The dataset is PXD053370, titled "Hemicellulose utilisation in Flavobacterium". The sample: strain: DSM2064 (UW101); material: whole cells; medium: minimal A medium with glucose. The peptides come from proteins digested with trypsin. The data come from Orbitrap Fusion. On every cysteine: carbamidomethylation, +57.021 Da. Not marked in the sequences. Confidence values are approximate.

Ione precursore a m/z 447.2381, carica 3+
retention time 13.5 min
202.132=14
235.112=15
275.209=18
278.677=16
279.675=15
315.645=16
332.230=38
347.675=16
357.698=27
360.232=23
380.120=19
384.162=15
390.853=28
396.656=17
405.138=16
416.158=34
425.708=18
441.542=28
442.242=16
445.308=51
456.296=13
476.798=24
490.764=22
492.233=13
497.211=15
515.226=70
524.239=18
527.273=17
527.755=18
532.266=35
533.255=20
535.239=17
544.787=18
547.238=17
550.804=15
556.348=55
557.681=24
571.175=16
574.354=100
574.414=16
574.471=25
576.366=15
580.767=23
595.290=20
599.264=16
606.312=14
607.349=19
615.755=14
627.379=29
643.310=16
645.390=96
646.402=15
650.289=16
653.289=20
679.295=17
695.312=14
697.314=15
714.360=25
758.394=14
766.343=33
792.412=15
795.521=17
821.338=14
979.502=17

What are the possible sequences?
KTMGNYAELGKK [near certain]

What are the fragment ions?
275.209 (y2), 332.230 (y3), 445.308 (y4), 574.354 (y5), 645.390 (y6), 979.502 (y9), 606.312 (y11^2), 695.312 (b6), 766.343 (b7), 533.255 (b10^2), 556.348 (y5-18), 278.677 (y5-18^2), 627.379 (y6-18), 515.226 (b5-17)

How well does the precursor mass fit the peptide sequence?
Using the theoretical m/z of 447.2395, one obtains an error of -3.1 ppm.

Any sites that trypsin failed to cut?
2 missed, following K1 and K11.